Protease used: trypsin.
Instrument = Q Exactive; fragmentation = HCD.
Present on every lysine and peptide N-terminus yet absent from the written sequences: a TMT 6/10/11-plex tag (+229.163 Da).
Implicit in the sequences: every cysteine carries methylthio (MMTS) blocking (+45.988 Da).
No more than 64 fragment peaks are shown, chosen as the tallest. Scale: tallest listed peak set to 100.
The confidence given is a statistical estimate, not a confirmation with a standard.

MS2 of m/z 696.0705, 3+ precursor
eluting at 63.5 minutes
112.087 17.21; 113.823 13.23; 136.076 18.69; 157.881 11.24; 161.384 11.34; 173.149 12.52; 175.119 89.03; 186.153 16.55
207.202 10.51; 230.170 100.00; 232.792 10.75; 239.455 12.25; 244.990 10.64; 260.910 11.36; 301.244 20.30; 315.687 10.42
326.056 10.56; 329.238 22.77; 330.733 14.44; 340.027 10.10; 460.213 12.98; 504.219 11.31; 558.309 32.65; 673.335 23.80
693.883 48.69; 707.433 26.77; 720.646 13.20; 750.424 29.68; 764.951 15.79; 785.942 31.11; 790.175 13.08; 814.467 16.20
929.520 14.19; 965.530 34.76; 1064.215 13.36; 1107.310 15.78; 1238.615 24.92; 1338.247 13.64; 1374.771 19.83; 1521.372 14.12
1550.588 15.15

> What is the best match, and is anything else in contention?
VNDDLKENIAIVER
Confidence in the match: high

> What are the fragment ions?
{"y(1)": 175.119, "y(7)": 814.467, "y(10)^2+": 707.433, "y(11)^2+": 764.951, "b(1)": 329.238, "b(3)": 558.309, "b(4)": 673.335, "b(8)^2+": 693.883, "b(9)^2+": 750.424, "b(10)^2+": 785.942, "a(1)": 301.244, "immonium R-NH3": 112.087, "whole tag": 230.170}

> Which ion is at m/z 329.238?
mz=329.238; ion=b(1); description=the first residue (V), charge 1+

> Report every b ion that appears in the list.
b1, b3, b4, b8, b9 and b10.

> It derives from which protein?
Myosin-7 (MYH7, G1TW48), residues 1663 to 1676.